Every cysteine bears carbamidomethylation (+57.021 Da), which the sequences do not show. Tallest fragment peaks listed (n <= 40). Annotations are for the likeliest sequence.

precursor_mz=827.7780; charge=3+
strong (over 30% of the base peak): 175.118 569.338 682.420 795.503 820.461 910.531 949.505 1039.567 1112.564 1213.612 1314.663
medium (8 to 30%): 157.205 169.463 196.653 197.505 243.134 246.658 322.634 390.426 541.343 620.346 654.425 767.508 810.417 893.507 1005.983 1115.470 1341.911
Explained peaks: y(1) (175.118), y(5) (620.346), y(7) (820.461), y(8) (949.505), y(9) (1112.564), y(10) (1213.612), y(11) (1314.663), b(5) (569.338), b(6) (682.420), b(7) (795.503), b(8) (910.531), b(9) (1039.567), b(8)-NH3 (893.507), a(5) (541.343), a(6) (654.425), a(7) (767.508)
Peptide call: RDLALLIDEKTTYESIFNLAR - 99%
Formula: C111H181N29O35; Calculated mass: 2480.3275 Da; Error: -6.2 ppm; Intensity explained: 81%; Bonds covered: 12 of 20; Species: Flavobacterium johnsoniae

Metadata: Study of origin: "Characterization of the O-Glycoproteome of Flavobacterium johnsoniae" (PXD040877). organism=Flavobacterium johnsoniae UW101. Sample details: strain: UW101; material: soluble fraction; extract: SDS-PAGE gel bands, trypsin digest. enzyme=trypsin. MS/MS acquired on Orbitrap Fusion Lumos.